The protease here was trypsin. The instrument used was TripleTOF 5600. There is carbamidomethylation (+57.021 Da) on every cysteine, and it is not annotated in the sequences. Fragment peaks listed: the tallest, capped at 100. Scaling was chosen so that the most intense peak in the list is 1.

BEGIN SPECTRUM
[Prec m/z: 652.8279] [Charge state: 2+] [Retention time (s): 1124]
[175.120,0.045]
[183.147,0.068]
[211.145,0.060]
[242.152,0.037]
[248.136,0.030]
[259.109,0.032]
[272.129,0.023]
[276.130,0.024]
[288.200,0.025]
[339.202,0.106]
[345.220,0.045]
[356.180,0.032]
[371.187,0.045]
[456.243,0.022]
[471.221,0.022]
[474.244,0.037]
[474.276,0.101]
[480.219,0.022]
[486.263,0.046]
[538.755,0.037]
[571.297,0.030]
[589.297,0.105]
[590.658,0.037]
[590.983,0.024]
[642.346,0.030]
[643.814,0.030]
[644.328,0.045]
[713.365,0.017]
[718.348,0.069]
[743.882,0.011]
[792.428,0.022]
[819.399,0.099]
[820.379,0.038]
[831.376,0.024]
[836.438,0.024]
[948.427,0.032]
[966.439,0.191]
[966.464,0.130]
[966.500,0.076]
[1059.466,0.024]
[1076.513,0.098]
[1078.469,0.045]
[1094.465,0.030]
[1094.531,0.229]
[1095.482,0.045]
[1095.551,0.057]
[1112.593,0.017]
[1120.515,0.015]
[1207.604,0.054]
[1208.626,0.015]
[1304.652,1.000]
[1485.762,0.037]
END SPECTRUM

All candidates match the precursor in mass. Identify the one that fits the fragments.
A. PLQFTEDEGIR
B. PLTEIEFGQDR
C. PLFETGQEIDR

A = PLQFTEDEGIR. Matched b and y ions: 14 for A, 4 for B and 5 for C.

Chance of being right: 0.99
Ions assigned: {"175.120": "y1", "183.147": "a2", "211.145": "b2", "242.152": "internal LQ", "288.200": "y2", "339.202": "b3", "345.220": "y3", "456.243": "y4-H2O", "474.276": "y4", "486.263": "b4", "538.755": "y9-H2O++", "571.297": "y5-H2O", "589.297": "y5", "643.814": "precursor-H2O++", "644.328": "precursor-NH3++", "718.348": "y6", "819.399": "y7", "831.376": "b7", "948.427": "y8-H2O", "966.464": "y8", "1076.513": "y9-H2O", "1094.531": "y9", "1095.551": "y9 M+1", "1207.604": "y10", "1208.626": "y10 M+1", "1304.652": "precursor"}